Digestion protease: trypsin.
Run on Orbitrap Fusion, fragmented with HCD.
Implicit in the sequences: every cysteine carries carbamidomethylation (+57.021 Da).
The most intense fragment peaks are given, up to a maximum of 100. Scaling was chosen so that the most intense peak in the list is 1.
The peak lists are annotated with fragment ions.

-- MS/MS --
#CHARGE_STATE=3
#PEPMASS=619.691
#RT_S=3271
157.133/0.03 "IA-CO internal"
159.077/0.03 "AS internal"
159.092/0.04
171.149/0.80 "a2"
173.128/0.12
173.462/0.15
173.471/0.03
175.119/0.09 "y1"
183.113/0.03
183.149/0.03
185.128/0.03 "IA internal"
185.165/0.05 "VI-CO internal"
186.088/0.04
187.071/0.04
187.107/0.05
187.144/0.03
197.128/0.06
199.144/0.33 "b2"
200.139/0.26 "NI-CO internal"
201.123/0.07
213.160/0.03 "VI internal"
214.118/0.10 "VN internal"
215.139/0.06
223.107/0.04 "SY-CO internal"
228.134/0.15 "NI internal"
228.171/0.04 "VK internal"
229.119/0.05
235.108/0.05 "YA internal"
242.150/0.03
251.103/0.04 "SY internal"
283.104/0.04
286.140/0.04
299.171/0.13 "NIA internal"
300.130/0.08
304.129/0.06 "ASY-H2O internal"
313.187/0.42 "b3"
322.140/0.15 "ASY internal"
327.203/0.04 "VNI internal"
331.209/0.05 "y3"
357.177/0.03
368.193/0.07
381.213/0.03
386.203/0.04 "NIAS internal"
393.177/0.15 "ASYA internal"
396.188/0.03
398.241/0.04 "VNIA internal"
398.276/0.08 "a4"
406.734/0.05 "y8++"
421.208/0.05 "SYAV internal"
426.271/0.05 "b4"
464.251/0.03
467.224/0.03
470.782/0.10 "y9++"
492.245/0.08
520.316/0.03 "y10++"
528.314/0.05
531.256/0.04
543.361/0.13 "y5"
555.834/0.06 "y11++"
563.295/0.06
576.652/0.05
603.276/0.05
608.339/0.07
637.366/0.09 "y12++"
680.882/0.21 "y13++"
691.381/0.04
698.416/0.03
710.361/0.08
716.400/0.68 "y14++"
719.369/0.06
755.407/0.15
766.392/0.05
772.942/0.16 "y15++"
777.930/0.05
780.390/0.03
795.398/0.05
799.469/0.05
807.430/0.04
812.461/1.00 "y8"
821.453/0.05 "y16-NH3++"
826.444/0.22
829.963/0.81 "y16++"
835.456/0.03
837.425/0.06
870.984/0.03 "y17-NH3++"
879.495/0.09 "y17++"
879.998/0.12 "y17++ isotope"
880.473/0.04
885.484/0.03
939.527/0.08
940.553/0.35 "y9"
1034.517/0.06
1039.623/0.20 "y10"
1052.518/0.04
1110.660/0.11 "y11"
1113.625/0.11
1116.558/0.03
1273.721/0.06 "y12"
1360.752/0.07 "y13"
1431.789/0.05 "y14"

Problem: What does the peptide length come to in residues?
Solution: Residues: 18.

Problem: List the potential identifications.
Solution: VVNIASYAVKPGDVIGVR [confident]
Probable co-eluting peptide: GNQLAFGSFGIK/2 at m/z 619.83, with b3 300.130 | y6 608.339 | y7 755.407 | y8 826.444 | y9 939.527